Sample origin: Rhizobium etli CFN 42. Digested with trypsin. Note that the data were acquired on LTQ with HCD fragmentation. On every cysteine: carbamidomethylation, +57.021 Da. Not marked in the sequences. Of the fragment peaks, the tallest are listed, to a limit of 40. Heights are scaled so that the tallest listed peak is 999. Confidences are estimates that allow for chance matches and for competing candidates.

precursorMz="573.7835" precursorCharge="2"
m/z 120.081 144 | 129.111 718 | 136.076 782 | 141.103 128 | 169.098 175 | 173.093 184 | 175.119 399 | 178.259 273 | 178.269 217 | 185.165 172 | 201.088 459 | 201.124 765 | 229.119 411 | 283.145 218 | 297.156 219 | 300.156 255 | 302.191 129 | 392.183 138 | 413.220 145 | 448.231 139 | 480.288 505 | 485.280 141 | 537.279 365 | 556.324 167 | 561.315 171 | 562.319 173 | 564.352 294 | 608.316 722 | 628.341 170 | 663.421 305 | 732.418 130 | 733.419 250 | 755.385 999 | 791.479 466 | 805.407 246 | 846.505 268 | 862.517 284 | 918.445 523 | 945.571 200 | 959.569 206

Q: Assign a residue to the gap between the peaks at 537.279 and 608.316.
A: The separation is 71.037, consistent with alanine (A) at residue mass 71.037.

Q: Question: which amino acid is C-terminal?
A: Arginine, i.e. R.

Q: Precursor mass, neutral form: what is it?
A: It comes to 1145.552 Da, via (m/z − 1.00728) × 2.

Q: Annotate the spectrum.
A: y6 (755.385); imm(Y) (136.076); a2 (201.124); y5 (608.316); y7 (918.445); b2 (229.119); y1 (175.119); y4 (537.279); imm(F) (120.081); b3 (392.183)

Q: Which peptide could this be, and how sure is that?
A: DLYFAYQAR (very high)
Looks chimeric with: ADPAQVLLYR, 2+, precursor 573.32. Ions: y4 (564.352); y5 (663.421); y6 (791.479); y7 (862.517); y8 (959.569)